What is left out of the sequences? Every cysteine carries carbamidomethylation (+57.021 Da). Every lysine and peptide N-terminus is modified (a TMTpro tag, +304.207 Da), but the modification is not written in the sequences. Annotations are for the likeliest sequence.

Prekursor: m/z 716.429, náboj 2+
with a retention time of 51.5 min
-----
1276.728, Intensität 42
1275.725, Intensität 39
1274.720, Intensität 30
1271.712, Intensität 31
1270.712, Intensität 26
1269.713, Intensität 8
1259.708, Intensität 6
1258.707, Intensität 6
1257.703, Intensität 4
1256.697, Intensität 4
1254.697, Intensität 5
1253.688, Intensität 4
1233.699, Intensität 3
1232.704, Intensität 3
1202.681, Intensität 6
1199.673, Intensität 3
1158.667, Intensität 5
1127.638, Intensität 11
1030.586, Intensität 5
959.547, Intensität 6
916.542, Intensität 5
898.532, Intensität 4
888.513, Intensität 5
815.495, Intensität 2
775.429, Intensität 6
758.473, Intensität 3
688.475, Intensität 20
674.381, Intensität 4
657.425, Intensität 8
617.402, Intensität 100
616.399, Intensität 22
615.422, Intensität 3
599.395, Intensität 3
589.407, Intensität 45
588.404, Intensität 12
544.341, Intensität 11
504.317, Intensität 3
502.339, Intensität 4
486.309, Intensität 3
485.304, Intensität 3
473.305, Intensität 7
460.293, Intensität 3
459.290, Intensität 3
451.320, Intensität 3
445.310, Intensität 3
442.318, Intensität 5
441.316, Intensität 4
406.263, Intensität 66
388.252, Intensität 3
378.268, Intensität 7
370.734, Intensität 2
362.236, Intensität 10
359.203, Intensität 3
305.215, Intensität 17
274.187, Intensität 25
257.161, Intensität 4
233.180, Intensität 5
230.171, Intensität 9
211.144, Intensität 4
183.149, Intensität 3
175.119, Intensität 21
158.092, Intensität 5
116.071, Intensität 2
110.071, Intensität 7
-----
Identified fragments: 175.119 = y1 | 274.187 = y2 | 674.381 = y6 | 775.429 = y7 | 888.513 = y8 | 959.547 = y9 | 1030.586 = y10 | 473.305 = b2 | 544.341 = b3 | 657.425 = b4 | 758.473 = b5 | 815.495 = b6 | 916.542 = b7 | 1158.667 = b9 | 158.092 = y1-NH3 | 257.161 = y2-NH3 | 898.532 = b7-H2O | 445.310 = a2 | 305.215 = intact tag
Possible sequences:
1) PAALTGTLEVR	very high
Modified residues: only the fixed ones
Theoretical neutral mass: 1430.8418 Da
Cleavages seen: 9 of 10
From protein: Serine/threonine-protein kinase N2 (PKN2, Q16513)
Position in protein: 324-334
Neutral mass: 1430.843 Da

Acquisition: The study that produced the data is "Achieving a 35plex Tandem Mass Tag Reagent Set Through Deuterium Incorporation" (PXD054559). Organism: Homo sapiens. Cell lysis in 8 M urea/EPPS, reduction (TCEP), alkylation (iodoacetamide), chloroform-methanol precipitation, Lys-C/trypsin digestion, TMTpro/TMTproD labelling with bridge channel, pooling, Sep-Pak desalting; Orbitrap Exploris 480 / Eclipse LC-MS/MS. Conditions of this sample: material: cells. Proteins were digested with trypsin. Fragmented using HCD.